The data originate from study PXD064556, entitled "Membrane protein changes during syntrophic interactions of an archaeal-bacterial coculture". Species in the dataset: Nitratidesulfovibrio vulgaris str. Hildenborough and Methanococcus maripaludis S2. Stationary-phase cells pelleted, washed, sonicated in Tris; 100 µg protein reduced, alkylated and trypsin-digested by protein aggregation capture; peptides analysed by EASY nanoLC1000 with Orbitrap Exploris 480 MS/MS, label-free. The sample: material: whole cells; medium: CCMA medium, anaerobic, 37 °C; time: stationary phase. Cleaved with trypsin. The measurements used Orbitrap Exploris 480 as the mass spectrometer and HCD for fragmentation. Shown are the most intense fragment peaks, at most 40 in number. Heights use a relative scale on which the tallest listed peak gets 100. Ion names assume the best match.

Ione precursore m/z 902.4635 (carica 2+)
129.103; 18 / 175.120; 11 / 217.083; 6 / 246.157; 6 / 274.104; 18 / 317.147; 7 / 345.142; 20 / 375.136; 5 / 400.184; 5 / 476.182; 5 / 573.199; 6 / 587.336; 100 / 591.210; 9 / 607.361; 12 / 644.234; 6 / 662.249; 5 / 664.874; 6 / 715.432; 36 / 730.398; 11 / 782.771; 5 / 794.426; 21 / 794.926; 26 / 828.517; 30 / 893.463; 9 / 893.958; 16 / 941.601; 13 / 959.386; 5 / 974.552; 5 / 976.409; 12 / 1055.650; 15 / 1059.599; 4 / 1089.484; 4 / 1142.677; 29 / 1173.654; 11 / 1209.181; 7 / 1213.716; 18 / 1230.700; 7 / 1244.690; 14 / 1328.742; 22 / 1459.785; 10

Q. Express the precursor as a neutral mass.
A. First m/z − 1.00728, then × 2: 1802.912 Da.

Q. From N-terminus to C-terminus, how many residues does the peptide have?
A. The peptide is 17 residues long.

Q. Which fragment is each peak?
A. 175.12 y1, 246.16 y2, 587.34 y5, 715.43 y6, 828.52 y7, 941.60 y8, 1055.65 y9, 1142.68 y10, 1213.72 y11, 607.36 y11²⁺, 1328.74 y12, 664.87 y12²⁺, 1459.79 y13, 730.40 y13²⁺, 794.43 y15²⁺, 217.08 b2, 274.10 b3, 345.14 b4, 476.18 b5, 591.21 b6, 662.25 b7, 976.41 b10, 1089.48 b11, 573.20 b6-H2O, 644.23 b7-H2O, 959.39 b10-NH3, 317.15 a4, 893.46 p-H2O²⁺, 893.96 p-NH3²⁺, 375.14 int. DGAM, 794.93 y15²⁺ isotope

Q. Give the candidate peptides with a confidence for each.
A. TDGAMDASNLLKPMLAR
Probability: 99%

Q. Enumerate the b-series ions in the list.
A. b2, b3, b4, b5, b6, b7, b10 and b11.